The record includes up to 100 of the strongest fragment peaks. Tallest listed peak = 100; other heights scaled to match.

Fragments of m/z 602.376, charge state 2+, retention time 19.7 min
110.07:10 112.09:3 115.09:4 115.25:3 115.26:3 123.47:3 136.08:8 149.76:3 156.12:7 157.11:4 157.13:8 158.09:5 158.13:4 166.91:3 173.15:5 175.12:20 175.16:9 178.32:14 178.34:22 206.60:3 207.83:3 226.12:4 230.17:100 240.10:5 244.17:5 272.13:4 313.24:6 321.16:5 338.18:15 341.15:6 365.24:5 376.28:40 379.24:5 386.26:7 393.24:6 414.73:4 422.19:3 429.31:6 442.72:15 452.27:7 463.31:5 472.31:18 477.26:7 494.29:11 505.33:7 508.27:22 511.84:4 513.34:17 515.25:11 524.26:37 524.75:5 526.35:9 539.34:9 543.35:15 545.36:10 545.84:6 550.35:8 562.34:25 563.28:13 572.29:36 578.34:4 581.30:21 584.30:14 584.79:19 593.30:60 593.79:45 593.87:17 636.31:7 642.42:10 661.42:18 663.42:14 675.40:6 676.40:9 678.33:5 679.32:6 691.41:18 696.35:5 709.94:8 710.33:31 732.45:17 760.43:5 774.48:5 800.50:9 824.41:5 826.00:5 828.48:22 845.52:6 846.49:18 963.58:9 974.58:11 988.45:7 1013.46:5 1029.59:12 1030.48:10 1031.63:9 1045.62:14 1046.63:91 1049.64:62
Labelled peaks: 230.17 (tag ion); 376.28 (y1); 472.31 (b2); 505.33 (y2); 543.35 (b3); 545.36 (y6²⁺); 562.34 (y3); 593.87 (parent-NH3²⁺); 642.42 (b4); 661.42 (y4); 732.45 (y5); 828.48 (b6)
Matches:
1. NK[TMT6plex]AVGEK[TMT6plex], probability 0.99
Mods: a TMT 6/10/11-plex tag on K2 and a TMT 6/10/11-plex tag on K7
Elemental formula: C47[13C]8H96N12[15N]2O15
Bonds covered: 6 of 6
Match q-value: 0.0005
Protein: NADH dehydrogenase [ubiquinone] 1 alpha subcomplex subunit 9, mitochondrial (NDUFA9, Q16795)
Neutral mass: 1202.737 Da
Order not shown by the fragments: none

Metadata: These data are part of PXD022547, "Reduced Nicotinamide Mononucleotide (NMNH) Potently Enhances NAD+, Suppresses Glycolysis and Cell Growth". Taxon: Homo sapiens. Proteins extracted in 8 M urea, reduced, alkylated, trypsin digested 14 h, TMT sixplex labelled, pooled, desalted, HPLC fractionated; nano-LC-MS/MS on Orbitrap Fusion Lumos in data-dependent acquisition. Sample details: material: cultured cells. The protease used was trypsin. Instrument: Orbitrap Fusion Lumos (fragmentation by HCD).